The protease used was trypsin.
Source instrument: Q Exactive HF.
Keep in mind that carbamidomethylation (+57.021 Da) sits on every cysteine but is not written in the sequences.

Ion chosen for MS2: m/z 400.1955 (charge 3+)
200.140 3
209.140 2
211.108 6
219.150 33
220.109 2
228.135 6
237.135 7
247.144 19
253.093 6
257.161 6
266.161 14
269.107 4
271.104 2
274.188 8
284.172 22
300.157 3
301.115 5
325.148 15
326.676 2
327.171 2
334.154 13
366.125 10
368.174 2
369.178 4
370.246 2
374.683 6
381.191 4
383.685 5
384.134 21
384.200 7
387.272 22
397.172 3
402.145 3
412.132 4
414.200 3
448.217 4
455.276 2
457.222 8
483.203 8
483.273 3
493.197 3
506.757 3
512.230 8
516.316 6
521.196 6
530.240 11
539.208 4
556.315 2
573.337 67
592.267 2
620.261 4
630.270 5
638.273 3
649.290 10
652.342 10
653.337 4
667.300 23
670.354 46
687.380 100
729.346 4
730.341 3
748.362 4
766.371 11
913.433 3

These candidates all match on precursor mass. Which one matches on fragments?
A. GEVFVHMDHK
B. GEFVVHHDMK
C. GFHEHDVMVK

Selected: A, GEVFVHMDHK.

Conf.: 0.99
Explained peaks:
* 266.161 = y2-H2O
* 284.172 = y2
* 325.148 = y5-H2O++
* 334.154 = y5++
* 368.174 = VHM internal
* 374.683 = y6-H2O++
* 381.191 = y3-H2O
* 383.685 = y6++
* 384.134 = HMD internal
* 448.217 = y7-H2O++
* 457.222 = y7++
* 483.203 = VHMD internal
* 483.273 = VFVH internal
* 506.757 = y8++
* 512.230 = y4-H2O
* 521.196 = HMDH internal
* 530.240 = y4
* 649.290 = y5-H2O
* 667.300 = y5
* 748.362 = y6-H2O
* 766.371 = y6
* 913.433 = y7